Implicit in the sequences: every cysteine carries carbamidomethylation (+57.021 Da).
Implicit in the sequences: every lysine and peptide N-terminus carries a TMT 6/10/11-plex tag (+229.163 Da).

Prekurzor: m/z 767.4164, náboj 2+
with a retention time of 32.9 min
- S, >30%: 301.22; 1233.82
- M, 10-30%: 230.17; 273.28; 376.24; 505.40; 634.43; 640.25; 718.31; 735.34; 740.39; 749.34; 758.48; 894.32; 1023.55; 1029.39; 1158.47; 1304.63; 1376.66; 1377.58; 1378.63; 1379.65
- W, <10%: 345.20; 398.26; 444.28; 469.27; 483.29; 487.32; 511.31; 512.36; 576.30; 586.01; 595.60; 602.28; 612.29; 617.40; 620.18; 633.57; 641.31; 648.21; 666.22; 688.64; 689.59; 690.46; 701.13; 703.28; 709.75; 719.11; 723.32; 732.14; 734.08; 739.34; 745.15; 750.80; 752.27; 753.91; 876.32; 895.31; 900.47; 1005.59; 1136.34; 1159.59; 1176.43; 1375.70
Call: APIEEMEEK
Estimated confidence: confident, 99%
Error: +1.3 ppm; Intensity explained: 56%; From protein: Protein phosphatase 1 regulatory inhibitor subunit 16B (PPP1R16B, Q96T49); Order not fixed by the main ion series: E5-M6
Fragment ions: y8 = 1233.82 | b1 = 301.22 | y2 = 505.40 | p-H2O 2+ = 758.48 | y1 = 376.24 | b4 = 640.25 | y5 = 894.32 | y3 = 634.43 | y6 = 1023.55 | a1 = 273.28 | b7 = 1029.39 | b8 = 1158.47 | y8 2+ or y3-NH3 = 617.40 | b6 = 900.47 | b3 = 511.31 | y5-H2O = 876.32 | y5 isotope = 895.31 | b4 isotope = 641.31 | b2 = 398.26 | y2-H2O = 487.32 | a4 = 612.29 | b8 isotope = 1159.59 | a3 = 483.29 | y6-H2O = 1005.59

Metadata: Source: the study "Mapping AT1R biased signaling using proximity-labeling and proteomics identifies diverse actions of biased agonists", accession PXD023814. The sample originates from Homo sapiens. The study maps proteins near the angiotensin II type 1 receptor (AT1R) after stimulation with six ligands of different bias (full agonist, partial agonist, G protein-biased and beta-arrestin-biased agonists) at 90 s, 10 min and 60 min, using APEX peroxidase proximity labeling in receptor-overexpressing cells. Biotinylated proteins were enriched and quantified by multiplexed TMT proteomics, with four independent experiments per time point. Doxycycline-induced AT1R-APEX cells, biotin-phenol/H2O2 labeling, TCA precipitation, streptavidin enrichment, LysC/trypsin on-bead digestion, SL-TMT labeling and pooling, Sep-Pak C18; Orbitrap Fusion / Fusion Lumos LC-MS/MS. Conditions of this sample: material: cells (streptavidin-enriched proximity-labeled proteins); genotype: doxycycline-inducible AT1R-APEX overexpression; extract: biotin-streptavidin enrichment; method: TMT multiplexed labeling, Orbitrap. Proteins were digested with trypsin. Spectra were acquired by CID fragmentation. Low-resolution MS/MS; allow 0.5 m/z on fragment masses.